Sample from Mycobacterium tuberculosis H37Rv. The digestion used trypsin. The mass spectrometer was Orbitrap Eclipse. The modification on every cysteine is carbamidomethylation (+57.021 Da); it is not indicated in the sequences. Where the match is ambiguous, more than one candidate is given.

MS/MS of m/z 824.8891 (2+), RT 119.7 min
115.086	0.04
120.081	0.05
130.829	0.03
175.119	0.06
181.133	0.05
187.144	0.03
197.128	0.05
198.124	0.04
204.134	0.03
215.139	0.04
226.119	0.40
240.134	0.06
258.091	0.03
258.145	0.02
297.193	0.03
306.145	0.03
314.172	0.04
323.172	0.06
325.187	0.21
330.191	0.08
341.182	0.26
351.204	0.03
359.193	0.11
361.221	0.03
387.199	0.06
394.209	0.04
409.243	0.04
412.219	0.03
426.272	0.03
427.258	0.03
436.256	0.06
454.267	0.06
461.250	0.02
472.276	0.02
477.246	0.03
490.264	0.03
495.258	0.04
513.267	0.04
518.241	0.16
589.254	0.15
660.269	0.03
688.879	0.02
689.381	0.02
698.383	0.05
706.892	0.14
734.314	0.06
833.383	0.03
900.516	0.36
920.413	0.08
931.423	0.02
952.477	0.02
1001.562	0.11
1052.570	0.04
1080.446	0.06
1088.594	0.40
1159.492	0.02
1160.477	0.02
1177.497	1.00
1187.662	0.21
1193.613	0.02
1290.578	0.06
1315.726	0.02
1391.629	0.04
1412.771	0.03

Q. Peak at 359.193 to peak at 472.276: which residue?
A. The two peaks differ by 113.083; this matches leucine or isoleucine (L/I), residue mass 113.084.

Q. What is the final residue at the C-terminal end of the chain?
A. R (arginine).

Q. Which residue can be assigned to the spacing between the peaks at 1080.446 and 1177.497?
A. Peak-to-peak difference 97.051; matches proline (P), residue mass 97.053.

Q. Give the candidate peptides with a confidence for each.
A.
1) GSITLPCSVTDMPDR [0.99]

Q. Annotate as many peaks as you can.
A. y1 = 175.119, int IT-CO = 187.144, int IT-H2O = 197.128, int IT = 215.139, b3-H2O = 240.134, int PC = 258.091, b3 = 258.145, b4-H2O = 341.182, b4 = 359.193, y3 = 387.199, b5-H2O = 454.267, b5 = 472.276, y4 = 518.241, y10++ = 589.254, int PCSVTD = 660.269, y6 = 734.314, y7 = 833.383, y8 = 920.413, y9 = 1080.446, y10-H2O = 1159.492, y10-NH3 = 1160.477, y10 = 1177.497, y11 = 1290.578, y12 = 1391.629

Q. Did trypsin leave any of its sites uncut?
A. No missed cleavages.

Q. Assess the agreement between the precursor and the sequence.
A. The expected m/z is 824.8871, making the error +2.4 ppm.

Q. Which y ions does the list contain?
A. y1, y3, y4, y6, y7, y8, y9, y10, y11 and y12.